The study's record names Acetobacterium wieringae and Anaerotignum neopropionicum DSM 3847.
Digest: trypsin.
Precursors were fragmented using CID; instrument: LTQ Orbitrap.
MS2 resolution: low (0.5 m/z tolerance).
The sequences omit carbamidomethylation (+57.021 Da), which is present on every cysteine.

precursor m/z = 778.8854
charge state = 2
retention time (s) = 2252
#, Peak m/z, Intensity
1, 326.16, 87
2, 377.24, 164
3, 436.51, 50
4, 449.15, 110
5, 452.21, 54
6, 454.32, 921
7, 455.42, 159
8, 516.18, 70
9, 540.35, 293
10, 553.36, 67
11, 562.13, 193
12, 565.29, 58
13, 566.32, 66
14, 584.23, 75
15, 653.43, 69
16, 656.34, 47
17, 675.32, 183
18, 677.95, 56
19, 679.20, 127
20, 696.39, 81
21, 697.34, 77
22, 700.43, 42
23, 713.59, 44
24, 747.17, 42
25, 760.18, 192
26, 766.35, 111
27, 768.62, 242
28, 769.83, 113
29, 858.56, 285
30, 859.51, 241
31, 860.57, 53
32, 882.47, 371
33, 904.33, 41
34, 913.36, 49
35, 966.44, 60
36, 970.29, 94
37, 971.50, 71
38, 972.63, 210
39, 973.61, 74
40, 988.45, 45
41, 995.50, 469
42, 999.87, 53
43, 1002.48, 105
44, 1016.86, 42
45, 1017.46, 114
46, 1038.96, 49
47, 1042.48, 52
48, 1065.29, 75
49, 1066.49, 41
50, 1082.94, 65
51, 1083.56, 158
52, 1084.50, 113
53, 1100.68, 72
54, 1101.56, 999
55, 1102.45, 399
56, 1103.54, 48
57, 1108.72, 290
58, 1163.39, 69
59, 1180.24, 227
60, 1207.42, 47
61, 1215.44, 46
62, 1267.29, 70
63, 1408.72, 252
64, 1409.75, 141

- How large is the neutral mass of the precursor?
  Subtract 1.00728 from the m/z and multiply the result by 2: 1555.756 Da.

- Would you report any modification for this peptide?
  Modifications to report: none.

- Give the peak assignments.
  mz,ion
377.24,y3+
540.35,y4+
653.43,y5+
768.62,y6+
882.47,y7+
995.50,y8+
1108.72,y9+
449.15,b4+
562.13,b5+
675.32,b6+
904.33,b8+
1017.46,b9+

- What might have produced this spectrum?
  ADYVILNDIYSDR
How sure: secure, 99%

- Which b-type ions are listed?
  b4, b5, b6, b8 and b9.

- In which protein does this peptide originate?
  UDP-N-acetylmuramate--L-alanine ligase (murC, A0ABY6HFR0, Acetobacterium wieringae), residues 388 to 400.

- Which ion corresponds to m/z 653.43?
  The ion observed at m/z 653.43 is y5+. It represents the last 5 residues (IYSDR), charge 1+.

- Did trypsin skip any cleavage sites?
  No, none.